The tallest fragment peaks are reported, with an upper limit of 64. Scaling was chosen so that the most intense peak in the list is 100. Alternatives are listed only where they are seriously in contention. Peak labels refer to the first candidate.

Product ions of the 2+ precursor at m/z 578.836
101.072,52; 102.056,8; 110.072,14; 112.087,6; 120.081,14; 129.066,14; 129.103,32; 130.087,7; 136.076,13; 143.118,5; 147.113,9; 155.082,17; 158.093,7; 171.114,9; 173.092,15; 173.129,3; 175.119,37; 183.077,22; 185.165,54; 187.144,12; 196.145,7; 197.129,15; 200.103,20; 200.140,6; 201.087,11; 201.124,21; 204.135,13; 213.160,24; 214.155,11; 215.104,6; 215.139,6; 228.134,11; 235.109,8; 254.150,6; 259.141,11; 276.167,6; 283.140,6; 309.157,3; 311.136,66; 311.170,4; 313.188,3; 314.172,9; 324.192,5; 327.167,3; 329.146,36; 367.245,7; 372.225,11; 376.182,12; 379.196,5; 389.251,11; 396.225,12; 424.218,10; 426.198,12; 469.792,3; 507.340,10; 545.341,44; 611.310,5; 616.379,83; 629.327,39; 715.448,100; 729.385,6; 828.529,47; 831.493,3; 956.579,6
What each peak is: [(175.119, "y1+"), (276.167, "y2+"), (389.251, "y3+"), (545.341, "y5+"), (616.379, "y6+"), (715.448, "y7+"), (828.529, "y8+"), (201.087, "b2+"), (329.146, "b3+"), (158.093, "y1-NH3+"), (259.141, "y2-NH3+"), (372.225, "y3-NH3+"), (469.792, "y9-H2O++"), (183.077, "b2-H2O+"), (311.136, "b3-H2O+"), (424.218, "b4-H2O+"), (102.056, "a1+"), (173.092, "a2+"), (129.066, "internal-AG"), (143.118, "internal-VA-CO"), (171.114, "internal-VA"), (185.165, "internal-IV-CO"), (187.144, "internal-LT-CO"), (197.129, "internal-LT-H2O"), (200.103, "internal-AQ"), (213.160, "internal-IV"), (215.139, "internal-LT"), (228.134, "internal-VAG"), (313.188, "internal-AQI"), (101.072, "imm(Q)"), (112.087, "imm(R-NH3)")]
Candidate sequences: {"EAQIVAGVLTR": "99%"}
Bond coverage: 8 of 10
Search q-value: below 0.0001
Protein: Bystin (NCU08323, Q7SA65)
Precursor neutral mass: 1155.657 Da

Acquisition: Source organism: Neurospora crassa. Sample details: strain: FGSC 2489; genotype: wild type; medium: Vogel's salts, pre-grown on 2% sucrose; treatment: D-galacturonic acid + L-rhamnose; dose: 1 mM each; time: 2 minute. enzyme=trypsin. Data were collected on Q Exactive.